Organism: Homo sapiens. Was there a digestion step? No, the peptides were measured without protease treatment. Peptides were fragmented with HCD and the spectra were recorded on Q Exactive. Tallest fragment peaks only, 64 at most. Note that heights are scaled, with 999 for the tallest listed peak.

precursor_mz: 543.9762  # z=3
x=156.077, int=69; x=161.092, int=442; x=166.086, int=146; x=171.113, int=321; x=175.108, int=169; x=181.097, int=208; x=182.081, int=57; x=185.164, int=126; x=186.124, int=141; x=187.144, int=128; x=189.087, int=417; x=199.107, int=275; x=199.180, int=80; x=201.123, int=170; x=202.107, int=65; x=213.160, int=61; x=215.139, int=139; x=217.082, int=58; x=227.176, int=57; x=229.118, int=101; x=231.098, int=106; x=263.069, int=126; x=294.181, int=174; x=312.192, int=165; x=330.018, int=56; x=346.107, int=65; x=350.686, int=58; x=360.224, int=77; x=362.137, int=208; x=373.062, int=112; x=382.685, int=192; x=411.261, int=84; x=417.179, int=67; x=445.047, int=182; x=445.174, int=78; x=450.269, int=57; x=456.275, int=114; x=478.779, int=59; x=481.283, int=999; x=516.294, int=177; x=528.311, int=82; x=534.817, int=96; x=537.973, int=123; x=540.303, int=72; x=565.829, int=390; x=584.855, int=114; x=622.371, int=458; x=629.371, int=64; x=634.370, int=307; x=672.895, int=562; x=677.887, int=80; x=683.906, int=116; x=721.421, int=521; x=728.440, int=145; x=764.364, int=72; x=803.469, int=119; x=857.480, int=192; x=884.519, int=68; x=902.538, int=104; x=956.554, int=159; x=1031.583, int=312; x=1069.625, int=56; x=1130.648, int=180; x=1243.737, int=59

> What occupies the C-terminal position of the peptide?
Residue: glycine (G).

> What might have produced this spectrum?
1. STPTLVEVSRSLGKVG | confident

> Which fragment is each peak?
161.092 a2 | 175.108 y2 | 189.087 b2 | 294.181 int PTL-H2O | 312.192 int PTL | 360.224 y4 | 411.261 int PTLV | 481.283 y14 3+ | 516.294 y10 2+ | 537.973 p-H2O 3+ | 540.303 int PTLVE | 565.829 y11 2+ | 622.371 y12 2+ | 672.895 y13 2+ | 721.421 y14 2+ | 803.469 y8 | 902.538 y9 | 1031.583 y10 | 1130.648 y11 | 1243.737 y12